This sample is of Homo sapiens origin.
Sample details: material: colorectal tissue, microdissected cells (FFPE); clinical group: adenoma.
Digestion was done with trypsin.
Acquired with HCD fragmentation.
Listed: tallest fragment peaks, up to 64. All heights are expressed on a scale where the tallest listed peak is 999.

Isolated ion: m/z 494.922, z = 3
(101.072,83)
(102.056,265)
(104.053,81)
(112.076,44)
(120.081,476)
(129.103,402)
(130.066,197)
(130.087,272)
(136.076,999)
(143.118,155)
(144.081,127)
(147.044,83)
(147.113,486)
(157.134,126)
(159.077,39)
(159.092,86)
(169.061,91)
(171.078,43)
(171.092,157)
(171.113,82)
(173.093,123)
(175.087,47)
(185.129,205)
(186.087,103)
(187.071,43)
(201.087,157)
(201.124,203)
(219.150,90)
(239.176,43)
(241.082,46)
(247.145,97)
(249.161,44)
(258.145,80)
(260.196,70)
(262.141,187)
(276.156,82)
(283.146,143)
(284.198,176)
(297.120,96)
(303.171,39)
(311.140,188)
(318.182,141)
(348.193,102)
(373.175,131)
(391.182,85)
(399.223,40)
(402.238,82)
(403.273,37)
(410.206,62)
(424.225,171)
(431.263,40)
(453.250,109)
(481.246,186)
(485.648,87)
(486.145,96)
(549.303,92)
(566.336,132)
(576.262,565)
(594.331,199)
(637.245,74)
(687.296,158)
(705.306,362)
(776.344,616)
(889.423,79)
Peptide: IAVFYIAEGQEDK
P(correct): 99%
Modified residues: none
Matched intensity: 79%
Bonds covered: 10 of 12
Species: Homo sapiens
Assignments:
ion	m/z
y1	147.113
y2	262.141
y3	391.182
y5	576.262
y6	705.306
y7	776.344
y8	889.423
b2	185.129
b3	284.198
b4	431.263
b5	594.331
y1-H2O	129.103
y1-NH3	130.087
y3-H2O	373.175
y6-H2O	687.296
a2	157.134
a4	403.273
a5	566.336
int(AV-CO)	143.118
int(EG-CO)	159.077
int(EG-H2O)	169.061
int(AV)	171.113
int(AE-CO)	173.093
int(GQ)	186.087
int(EG)	187.071
int(AE)	201.087
int(VF-CO)	219.150
int(VF)	247.145
int(FY-CO)	283.146
int(FY)	311.140
int(AVF)	318.182
int(YIA)	348.193
int(VFY)	410.206
int(FYI)	424.225
int(AVFY)	481.246
Imm-Q	101.072
Imm-E	102.056
Imm-F	120.081
Imm-Y	136.076